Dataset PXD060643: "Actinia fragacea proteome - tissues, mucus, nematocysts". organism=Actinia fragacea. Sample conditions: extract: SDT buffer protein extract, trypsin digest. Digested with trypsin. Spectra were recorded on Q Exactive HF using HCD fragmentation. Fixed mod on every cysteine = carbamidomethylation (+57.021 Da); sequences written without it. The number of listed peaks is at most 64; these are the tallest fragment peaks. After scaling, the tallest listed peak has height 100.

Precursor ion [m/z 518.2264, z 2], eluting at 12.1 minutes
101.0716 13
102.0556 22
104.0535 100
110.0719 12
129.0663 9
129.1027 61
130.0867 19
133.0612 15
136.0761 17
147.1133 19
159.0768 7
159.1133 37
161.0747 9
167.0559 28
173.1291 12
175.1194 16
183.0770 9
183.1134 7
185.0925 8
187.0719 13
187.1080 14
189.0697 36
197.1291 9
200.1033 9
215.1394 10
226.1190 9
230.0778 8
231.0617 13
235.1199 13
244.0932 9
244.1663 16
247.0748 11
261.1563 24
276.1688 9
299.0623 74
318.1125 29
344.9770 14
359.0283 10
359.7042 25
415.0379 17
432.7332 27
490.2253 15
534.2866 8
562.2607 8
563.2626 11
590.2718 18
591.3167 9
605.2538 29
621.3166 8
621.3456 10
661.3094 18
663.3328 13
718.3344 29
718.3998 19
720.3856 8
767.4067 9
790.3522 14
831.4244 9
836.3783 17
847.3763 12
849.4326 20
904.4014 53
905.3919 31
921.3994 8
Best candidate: MGEIDNDNK
Posterior probability: 99%
Modifications: none
Error: +4.2 ppm
Matched intensity: 38%
Cleavages seen: 7 of 8
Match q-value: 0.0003
Protein match: Major antigen-like (LOC116302485, A0A6P8ILG1)
Position in protein: 2639-2647
Order not fixed by the main ion series: N6-D7
Fragment matches:
M immonium	104.0535
y1-18	129.1027
y8	904.4014
b2	189.0697
b3	318.1125
y5	605.2538
y6	718.3344
y2	261.1563
E immonium	102.0556
y1	147.1133
y1-17	130.0867
y4	490.2253
y7	847.3763
a2	161.0747